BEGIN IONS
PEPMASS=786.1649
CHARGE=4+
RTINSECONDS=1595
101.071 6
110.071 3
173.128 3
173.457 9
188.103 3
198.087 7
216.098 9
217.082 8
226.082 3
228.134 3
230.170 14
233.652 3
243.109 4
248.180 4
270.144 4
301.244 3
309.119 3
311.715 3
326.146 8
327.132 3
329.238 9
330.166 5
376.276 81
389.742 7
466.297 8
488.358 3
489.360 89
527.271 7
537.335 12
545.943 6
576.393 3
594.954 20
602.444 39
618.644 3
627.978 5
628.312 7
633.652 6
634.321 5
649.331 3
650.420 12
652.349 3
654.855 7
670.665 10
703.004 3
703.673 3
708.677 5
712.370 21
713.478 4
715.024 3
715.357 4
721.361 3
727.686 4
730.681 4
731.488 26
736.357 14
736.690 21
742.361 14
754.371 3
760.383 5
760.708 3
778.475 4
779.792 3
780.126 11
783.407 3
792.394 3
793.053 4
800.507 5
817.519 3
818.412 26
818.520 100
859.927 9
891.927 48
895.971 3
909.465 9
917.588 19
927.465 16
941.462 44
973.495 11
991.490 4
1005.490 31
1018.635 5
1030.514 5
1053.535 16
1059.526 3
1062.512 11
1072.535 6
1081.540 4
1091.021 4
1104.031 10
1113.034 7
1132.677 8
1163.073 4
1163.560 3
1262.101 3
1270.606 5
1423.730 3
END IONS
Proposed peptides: {"(+229.16)-VHAIQC(+57.02)DVRDPDM(+15.99)VQNTVSELIK(+229.16)": "near certain"}
Mods: a TMT 6/10/11-plex tag on the N-terminus, carbamidomethylation on C6, oxidation on M13 and a TMT 6/10/11-plex tag on K23 | Formula: C128[13C]8H227N35[15N]2O43S2 | Precursor error: -1.9 ppm | Share of listed intensity explained: 77% | Source protein: 2,4-dienoyl-CoA reductase [(3E)-enoyl-CoA-producing], mitochondrial (DECR1, Q16698) | Protein positions: 111-133 | Species: Homo sapiens | Measured neutral mass: 3140.630 Da
Peak labels: 101.071 is imm(Q) | 110.071 is imm(H) | 188.103 is int. NT-CO | 198.087 is int. NT-H2O | 216.098 is int. NT | 217.082 is int. SE | 228.134 is int. VQ | 230.170 is whole tag | 233.652 is b2++ | 243.109 is int. QN | 301.244 is a1 | 329.238 is b1 | 330.166 is int. SEL | 376.276 is y1 | 389.742 is b5++ | 466.297 is b2 | 489.360 is y2 | 527.271 is b7++ | 537.335 is b3 | 545.943 is b12+++ | 594.954 is b13+++ | 602.444 is y3 | 627.978 is b14+++ | 628.312 is b14+++ isotope | 650.420 is b4 | 654.855 is b9++ | 670.665 is b15+++ | 708.677 is b16+++ | 712.370 is b10++ | 713.478 is y4-H2O | 731.488 is y4 | 742.361 is b17+++ | 778.475 is b5 | 800.507 is y5-H2O | 818.412 is b12++ | 818.520 is y5 | 891.927 is b13++ | 917.588 is y6 | 941.462 is b14++ | 1005.490 is b15++ | 1018.635 is y7 | 1053.535 is b7 | 1062.512 is b16++ | 1104.031 is b17-H2O++ | 1113.034 is b17++ | 1132.677 is y8 | 1262.101 is b20-NH3++ | 1270.606 is b20++ | 1423.730 is b10

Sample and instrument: Derived from Homo sapiens. Enzyme used for proteolysis: trypsin. The instrument was Orbitrap Fusion, and the fragmentation method was HCD.